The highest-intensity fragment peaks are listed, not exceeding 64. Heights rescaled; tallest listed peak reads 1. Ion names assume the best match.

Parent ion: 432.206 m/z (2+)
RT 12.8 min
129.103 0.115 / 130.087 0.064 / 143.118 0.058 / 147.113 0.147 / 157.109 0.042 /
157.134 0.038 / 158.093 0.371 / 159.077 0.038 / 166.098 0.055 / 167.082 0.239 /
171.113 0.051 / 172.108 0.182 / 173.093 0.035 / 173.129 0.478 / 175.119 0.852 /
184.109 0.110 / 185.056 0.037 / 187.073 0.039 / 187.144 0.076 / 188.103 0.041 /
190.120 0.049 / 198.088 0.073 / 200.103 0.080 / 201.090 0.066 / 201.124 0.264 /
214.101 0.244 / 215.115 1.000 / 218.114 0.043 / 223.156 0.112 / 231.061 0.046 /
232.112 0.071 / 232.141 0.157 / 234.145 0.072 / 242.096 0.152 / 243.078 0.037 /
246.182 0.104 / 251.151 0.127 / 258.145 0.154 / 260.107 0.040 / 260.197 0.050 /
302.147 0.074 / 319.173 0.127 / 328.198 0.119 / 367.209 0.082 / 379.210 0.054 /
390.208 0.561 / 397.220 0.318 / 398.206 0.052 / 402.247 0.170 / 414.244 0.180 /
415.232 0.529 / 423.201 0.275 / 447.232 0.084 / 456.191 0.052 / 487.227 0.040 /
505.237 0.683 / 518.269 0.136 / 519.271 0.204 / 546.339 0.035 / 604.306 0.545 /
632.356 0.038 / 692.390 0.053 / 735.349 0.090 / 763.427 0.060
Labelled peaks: 175.119 is y1 +R | 232.141 is y2 +G | 319.173 is y3 +S | 390.208 is y4 +A | 505.237 is y5 +D | 604.306 is y6 +V | 735.349 is y7 +M | 260.107 is b2 +QM | 157.109 is y1-H2O | 158.093 is y1-NH3 | 215.115 is y2-NH3 | 302.147 is y3-NH3 | 487.227 is y5-H2O | 242.096 is b2-H2O | 243.078 is b2-NH3 | 456.191 is b4-H2O | 232.112 is a2 | 423.201 is p-H2O 2+ | 159.077 is internal-AS | 187.073 is internal-DA
Best candidate: QMVDASGR
Certainty: 0.99
Lower-ranked matches: n/a
Modified residues: none
Molecular formula: C33H58N12O13S
Share of listed intensity explained: 50%
Backbone bonds with an ion: 7 of 7
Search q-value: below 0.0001
Precursor neutral mass: 862.397 Da
Order not shown by the fragments: none

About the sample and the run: Biological source: Moorella thermoacetica ATCC 39073. Peptides were produced with trypsin as the protease. MS/MS on Orbitrap Fusion Lumos, fragmentation by HCD.